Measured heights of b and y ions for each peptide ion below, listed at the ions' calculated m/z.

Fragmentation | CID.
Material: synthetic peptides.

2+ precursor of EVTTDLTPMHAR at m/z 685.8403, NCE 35
```
229.118; 0.03 b(2)
246.156; 0.04 y(2)
330.166; 0.05 b(3)
383.215; 0.06 y(3)
413.224; 0.08 y(7)^2+
431.214; 0.03 b(4)
470.737; 0.04 y(8)^2+
514.255; 0.09 y(4)
521.261; 0.25 y(9)^2+
546.241; 0.09 b(5)
571.785; 0.56 y(10)^2+
611.308; 1.00 y(5)
621.319; 0.13 y(11)^2+
659.325; 0.15 b(6)
712.356; 0.48 y(6)
760.372; 0.16 b(7)
825.440; 0.41 y(7)
857.425; 0.02 b(8)
940.467; 0.21 y(8)
988.466; 0.01 b(9)
1041.515; 0.13 y(9)
1125.525; 0.06 b(10)
1142.562; 0.12 y(10)
1196.562; 0.06 b(11)
1241.631; 0.05 y(11)
```

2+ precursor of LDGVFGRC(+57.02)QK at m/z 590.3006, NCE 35
```
229.118; 0.03 b(2)
275.171; 0.01 y(2)
286.140; 0.05 b(3)
324.666; 0.01 y(5)^2+
373.203; 0.01 b(7)^2+
385.208; 0.02 b(4)
398.200; 0.08 y(6)^2+
435.202; 0.02 y(3)
447.734; 0.02 y(7)^2+
453.219; 0.01 b(8)^2+
476.245; 1.00 y(8)^2+
517.248; 0.02 b(9)^2+
532.277; 0.02 b(5)
533.759; 0.10 y(9)^2+
648.325; 0.10 y(5)
745.399; 0.02 b(7)
795.393; 0.21 y(6)
894.461; 0.01 y(7)
905.430; 0.02 b(8)
951.483; 0.02 y(8)
1033.488; 0.05 b(9)
1066.510; 0.01 y(9)
```

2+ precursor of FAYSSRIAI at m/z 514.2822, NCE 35
```
203.139; 0.13 y(2)
219.113; 0.36 b(2)
280.182; 0.01 y(5)^2+
316.223; 0.03 y(3)
323.698; 0.01 y(6)^2+
356.674; 0.02 b(6)^2+
382.176; 0.18 b(3)
405.229; 0.41 y(7)^2+
413.216; 0.10 b(7)^2+
440.748; 0.03 y(8)^2+
448.735; 0.81 b(8)^2+
469.208; 0.08 b(4)
472.324; 0.07 y(4)
556.240; 0.02 b(5)
559.356; 0.21 y(5)
646.388; 0.49 y(6)
712.341; 0.11 b(6)
809.452; 1.00 y(7)
825.425; 0.34 b(7)
880.489; 0.05 y(8)
896.462; 0.34 b(8)
```

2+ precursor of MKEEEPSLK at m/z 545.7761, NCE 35
```
259.618; 0.01 b(4)^2+
260.143; 0.16 b(2)
260.197; 0.16 y(2)
347.229; 0.01 y(3)
389.185; 0.12 b(3)
416.181; 0.01 b(7)^2+
416.208; 0.01 y(7)^2+
444.282; 0.33 y(4)
472.723; 0.01 b(8)^2+
480.256; 0.13 y(8)^2+
518.228; 0.11 b(4)
573.324; 0.08 y(5)
647.271; 0.20 b(5)
702.367; 0.24 y(6)
744.323; 0.03 b(6)
831.355; 1.00 b(7)
831.409; 1.00 y(7)
944.439; 0.12 b(8)
959.504; 0.07 y(8)
```

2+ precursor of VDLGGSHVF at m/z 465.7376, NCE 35
```
166.086; 0.12 y(1)
215.103; 0.47 b(2)
245.126; 0.01 y(4)^2+
265.155; 0.06 y(2)
302.148; 0.01 y(6)^2+
328.187; 0.27 b(3)
358.690; 0.35 y(7)^2+
383.198; 0.11 b(8)^2+
385.208; 0.11 b(4)
402.214; 0.05 y(3)
416.203; 0.03 y(8)^2+
442.230; 0.08 b(5)
489.246; 0.07 y(4)
529.262; 0.01 b(6)
546.267; 0.32 y(5)
603.289; 0.89 y(6)
666.321; 0.06 b(7)
716.373; 1.00 y(7)
765.389; 0.14 b(8)
831.400; 0.11 y(8)
```

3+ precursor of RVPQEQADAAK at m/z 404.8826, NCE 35
```
145.097; 0.01 y(3)^2+
147.113; 0.06 y(1)
177.118; 0.02 b(3)^2+
218.150; 0.06 y(2)
238.129; 0.02 y(5)^2+
241.148; 0.44 b(4)^2+
256.177; 0.43 b(2)
289.187; 0.09 y(3)
302.158; 0.23 y(6)^2+
305.669; 0.81 b(5)^2+
353.230; 0.03 b(3)
366.680; 0.18 y(7)^2+
369.698; 0.65 b(6)^2+
404.214; 0.02 y(4)
405.217; 0.01 b(7)^2+
430.709; 0.03 y(8)^2+
462.730; 0.05 b(8)^2+
475.251; 1.00 y(5)
479.235; 0.19 y(9)^2+
481.288; 0.45 b(4)
498.249; 0.06 b(9)^2+
528.770; 0.02 y(10)^2+
533.767; 0.09 b(10)^2+
603.310; 0.59 y(6)
610.331; 0.15 b(5)
732.352; 0.20 y(7)
738.389; 0.01 b(6)
809.426; 0.01 b(7)
860.411; 0.01 y(8)
```

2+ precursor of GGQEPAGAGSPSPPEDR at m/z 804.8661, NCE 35
```
243.109; 0.01 b(3)
290.146; 0.06 y(2)
372.151; 0.16 b(4)
419.188; 0.01 y(3)
469.204; 0.02 b(5)
471.220; 0.01 y(9)^2+
516.241; 0.09 y(4)
535.249; 0.01 y(11)^2+
540.241; 0.10 b(6)
570.768; 0.01 y(12)^2+
597.263; 0.08 b(7)
613.294; 1.00 y(5)
619.294; 0.92 y(13)^2+
668.300; 0.44 b(8)
683.815; 0.10 y(14)^2+
700.326; 0.08 y(6)
725.321; 0.16 b(9)
747.845; 0.06 y(15)^2+
776.355; 0.08 y(16)^2+
797.379; 0.86 y(7)
812.353; 0.11 b(10)
884.411; 0.24 y(8)
909.406; 0.02 b(11)
941.432; 0.75 y(9)
996.438; 0.58 b(12)
1012.469; 0.16 y(10)
1069.491; 0.33 y(11)
1093.491; 0.03 b(13)
1140.528; 0.08 y(12)
1190.544; 0.01 b(14)
1237.581; 0.85 y(13)
1319.586; 0.06 b(15)
1366.623; 0.04 y(14)
1434.613; 0.07 b(16)
```

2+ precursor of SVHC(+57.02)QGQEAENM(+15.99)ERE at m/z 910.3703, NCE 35
```
304.162; 0.03 y(2)
324.167; 0.04 b(3)
433.204; 0.02 y(3)
447.685; 0.01 y(7)^2+
484.197; 0.07 b(4)
563.733; 0.01 b(10)^2+
576.235; 0.01 y(9)^2+
580.240; 0.02 y(4)
612.256; 0.08 b(5)
620.754; 0.01 b(11)^2+
669.277; 0.06 b(6)
694.272; 0.13 b(12)^2+
694.282; 0.13 y(5)
748.791; 0.07 y(12)^2+
758.793; 0.01 b(13)^2+
797.336; 0.10 b(7)
817.320; 1.00 y(13)^2+
823.325; 0.12 y(6)
836.844; 0.26 b(14)^2+
866.854; 0.03 y(14)^2+
894.362; 0.18 y(7)
926.378; 0.11 b(8)
997.416; 0.08 b(9)
1023.405; 0.14 y(8)
1126.458; 0.13 b(10)
1151.463; 0.03 y(9)
1208.485; 0.21 y(10)
1240.501; 0.03 b(11)
1336.543; 0.09 y(11)
1387.536; 0.02 b(12)
1496.574; 0.17 y(12)
1516.579; 0.02 b(13)
```